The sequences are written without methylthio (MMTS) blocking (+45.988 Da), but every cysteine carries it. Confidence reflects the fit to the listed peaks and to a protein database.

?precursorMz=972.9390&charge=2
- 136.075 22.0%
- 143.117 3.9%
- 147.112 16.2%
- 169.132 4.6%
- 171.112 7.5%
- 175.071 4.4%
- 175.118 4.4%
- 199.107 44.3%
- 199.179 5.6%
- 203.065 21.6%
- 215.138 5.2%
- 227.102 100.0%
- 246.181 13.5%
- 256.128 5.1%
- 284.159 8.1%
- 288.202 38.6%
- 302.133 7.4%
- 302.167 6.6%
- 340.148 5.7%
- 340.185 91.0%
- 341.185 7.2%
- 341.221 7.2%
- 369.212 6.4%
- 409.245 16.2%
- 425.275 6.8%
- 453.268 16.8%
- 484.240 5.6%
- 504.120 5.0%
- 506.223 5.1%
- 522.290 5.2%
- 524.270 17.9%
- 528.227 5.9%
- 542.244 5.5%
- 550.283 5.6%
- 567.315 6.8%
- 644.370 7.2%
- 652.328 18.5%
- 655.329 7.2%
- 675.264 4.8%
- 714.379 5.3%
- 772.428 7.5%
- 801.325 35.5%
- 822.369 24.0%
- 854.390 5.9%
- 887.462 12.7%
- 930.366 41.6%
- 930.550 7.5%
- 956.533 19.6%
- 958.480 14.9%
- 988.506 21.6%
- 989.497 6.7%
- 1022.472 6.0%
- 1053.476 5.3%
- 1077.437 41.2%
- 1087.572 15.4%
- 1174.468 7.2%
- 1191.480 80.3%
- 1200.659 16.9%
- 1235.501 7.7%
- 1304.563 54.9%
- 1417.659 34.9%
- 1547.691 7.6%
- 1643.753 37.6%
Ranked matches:
1. SDVPELLNFECGADYVK	almost certain
PTMs: only the fixed ones
Theoretical neutral mass: 1943.8645 Da
Mass error: -0.5 ppm
Protein: Phosphoacetylglucosamine mutase (PCM1, P38628)
Taxon: Saccharomyces cerevisiae
Precursor neutral mass: 1943.863 Da
Identified fragments: Imm-Y (136.075), y1 (147.112), a2 (175.071), PE-CO internal (199.107), b2 (203.065), PE internal (227.102), y2 (246.181), b3 (302.133), PEL internal (340.185), y3 (409.245), PELL internal (453.268), y4 (524.270), b5 (528.227), PELLN internal (567.315), y6 (652.328), PELLNF internal (714.379), y7 (801.325), y14²⁺ (822.369), y8 (930.366), y9 (1077.437), y10 (1191.480), y11 (1304.563), y12 (1417.659), y14 (1643.753)
Likely co-fragmented peptide: VDPTGISTIVPM[Oxidation]ASHVDQTEHDLDILVTDQGLADLR (4+, m/z 972.74): y1 (175.118), y2 (288.202), y6 (644.370), y7 (772.428), y9 (988.506), y10 (1087.572), y11 (1200.659)

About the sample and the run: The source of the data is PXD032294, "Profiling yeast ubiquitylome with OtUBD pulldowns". Species sampled: Saccharomyces cerevisiae. Sample conditions: material: whole cell lysate, affinity pulldown eluate; medium: YPD; time: mid-exponential phase. Protease used: trypsin. Instrument = Q Exactive.